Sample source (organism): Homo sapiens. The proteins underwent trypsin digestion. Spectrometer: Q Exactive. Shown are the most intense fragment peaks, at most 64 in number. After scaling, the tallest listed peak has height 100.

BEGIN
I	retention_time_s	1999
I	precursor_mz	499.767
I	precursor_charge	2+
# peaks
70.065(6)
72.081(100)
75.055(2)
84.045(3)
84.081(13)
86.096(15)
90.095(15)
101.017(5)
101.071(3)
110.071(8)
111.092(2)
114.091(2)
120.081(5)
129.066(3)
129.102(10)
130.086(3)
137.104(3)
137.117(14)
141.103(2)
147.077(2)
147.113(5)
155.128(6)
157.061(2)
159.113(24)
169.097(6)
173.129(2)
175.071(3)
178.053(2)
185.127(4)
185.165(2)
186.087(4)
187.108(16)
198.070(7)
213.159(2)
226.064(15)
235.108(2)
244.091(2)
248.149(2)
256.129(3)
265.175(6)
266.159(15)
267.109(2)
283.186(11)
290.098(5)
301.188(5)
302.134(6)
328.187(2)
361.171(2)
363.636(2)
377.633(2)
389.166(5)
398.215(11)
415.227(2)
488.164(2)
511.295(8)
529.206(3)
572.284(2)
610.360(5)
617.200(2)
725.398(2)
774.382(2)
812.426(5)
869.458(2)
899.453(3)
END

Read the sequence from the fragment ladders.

Neutral precursor mass: 997.519 Da, from m/z 499.767 at charge 2+.

y series (read from the C-terminus; start 19.018, water plus a proton):
y1 155.128: +136.110 = K(+8.01)
y2 283.186: +128.058 = Q
y3 398.215: +115.029 = D
y4 511.295: +113.080 = L/I
y5 610.360: +99.065 = V
y6 725.398: +115.038 = D
y7 812.426: +87.028 = S
y8 899.453: +87.027 = S
Last y ion to whole peptide (MH+): 99.07 = V

b series, N-terminal end first, starting from the mass of a proton (1.007):
b2 187.108: +186.101 = maybe S + V; order not shown
b4 389.166: +202.058 = maybe A + M, or D + S; order not shown

Sequence matched: VSSDVIDQK[Label:13C(6)15N(2)] (theoretical mass 997.517 Da). The mass differences alone cannot distinguish L from I.

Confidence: very strong, 99%
Marked peaks:
ion	m/z
imm. V	72.08
a2	159.11
b2	187.11
imm. L/I	86.10
y2-NH3	266.16
y1-H2O	137.12
y2	283.19
y3	398.22
y4	511.30
y2-H2O	265.18
internal-SDV	302.13
y1	155.13
b2-H2O	169.10
b4	389.17
y5	610.36
internal-SSD	290.10
y7	812.43
internal-SS	175.07
imm. Q	101.07
imm. Q-NH3	84.05
y8	899.45
b3-H2O	256.13
internal-SS-CO	147.08
a4	361.17
internal-VI-CO	185.17
internal-DQ	244.09
y6	725.40
internal-SS-H2O	157.06
internal-VI	213.16
internal-DVI	328.19